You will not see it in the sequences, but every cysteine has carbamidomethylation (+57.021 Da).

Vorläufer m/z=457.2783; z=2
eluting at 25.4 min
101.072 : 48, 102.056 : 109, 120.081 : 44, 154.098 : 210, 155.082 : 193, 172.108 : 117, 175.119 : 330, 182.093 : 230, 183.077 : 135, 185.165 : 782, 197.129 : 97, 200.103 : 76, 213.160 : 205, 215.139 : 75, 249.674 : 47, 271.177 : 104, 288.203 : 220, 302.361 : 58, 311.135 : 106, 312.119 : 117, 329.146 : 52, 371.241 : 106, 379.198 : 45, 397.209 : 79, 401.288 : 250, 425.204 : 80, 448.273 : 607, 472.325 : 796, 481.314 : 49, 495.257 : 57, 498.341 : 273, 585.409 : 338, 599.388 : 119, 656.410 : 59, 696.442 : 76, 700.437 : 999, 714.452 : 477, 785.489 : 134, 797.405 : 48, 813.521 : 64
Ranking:
* QAEIAILR (confident, 99%)
PTMs: none | Molecular formula: C40H72N12O12 | Theoretical neutral mass: 912.5393 Da | Precursor error: +3.0 ppm | Explained intensity: 56% | Cleavages seen: 7 of 7
Matched peaks: a1 (101.072); immonium E (102.056); a2 (172.108); y1 (175.119); b2-H2O (182.093); b2-NH3 (183.077); b2 (200.103); y2-NH3 (271.177); y2 (288.203); b3-H2O (311.135); b3-NH3 (312.119); b3 (329.146); y3 (401.288); b4-NH3 (425.204); precursor-H2O^2+ (448.273); y4 (472.325); b5-H2O (495.257); y5 (585.409); y6-H2O (696.442); y6 (714.452); y7 (785.489)
Another precursor seems to contribute: VITTPILR (2+, m/z 456.80): b2 (213.160); y4 (498.341); y5 (599.388); y6 (700.437); y7 (813.521)

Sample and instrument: Organism(s): Legionella pneumophila. Enzyme: trypsin. Precursors were fragmented using HCD; instrument: Q Exactive.